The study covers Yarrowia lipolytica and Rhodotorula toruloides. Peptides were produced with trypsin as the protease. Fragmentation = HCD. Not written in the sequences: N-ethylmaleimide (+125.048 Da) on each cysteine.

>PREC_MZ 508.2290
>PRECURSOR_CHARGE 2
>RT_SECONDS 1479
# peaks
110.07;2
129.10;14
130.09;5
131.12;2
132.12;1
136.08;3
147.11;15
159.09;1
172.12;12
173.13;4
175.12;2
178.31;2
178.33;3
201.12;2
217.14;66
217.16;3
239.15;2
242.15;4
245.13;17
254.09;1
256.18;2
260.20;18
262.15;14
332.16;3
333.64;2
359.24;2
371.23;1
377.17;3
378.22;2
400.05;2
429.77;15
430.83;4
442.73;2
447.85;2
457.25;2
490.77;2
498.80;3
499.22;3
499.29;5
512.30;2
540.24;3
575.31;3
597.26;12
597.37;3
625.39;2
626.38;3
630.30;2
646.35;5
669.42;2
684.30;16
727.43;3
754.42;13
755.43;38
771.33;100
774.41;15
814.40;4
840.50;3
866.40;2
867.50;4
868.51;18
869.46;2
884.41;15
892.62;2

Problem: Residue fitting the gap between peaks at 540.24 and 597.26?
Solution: The difference is 57.02, which corresponds to glycine (G), residue mass 57.02.

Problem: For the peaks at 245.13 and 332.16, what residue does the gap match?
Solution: Gap 87.03: serine (S), residue mass 87.03.

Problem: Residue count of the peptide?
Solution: 9 amino acid residues.

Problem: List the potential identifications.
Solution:
1. MLSSGYDSR [confident]

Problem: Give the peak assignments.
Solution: Imm-Y (136.08), internal LS-CO (173.13), y1 (175.12), internal LS (201.12), a2 (217.14), b2 (245.13), y2 (262.15), b3 (332.16), y6-H2O^2 (333.64), precursor-H2O^2 (499.22), y4 (540.24), y5 (597.26), y6 (684.30), y7 (771.33), y8-H2O (866.40), y8 (884.41)

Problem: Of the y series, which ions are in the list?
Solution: y1, y2, y4, y5, y6, y7 and y8.

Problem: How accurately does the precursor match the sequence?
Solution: The deviation from the calculated m/z of 508.2293 is -0.6 ppm.

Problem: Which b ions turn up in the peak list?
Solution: b2 and b3.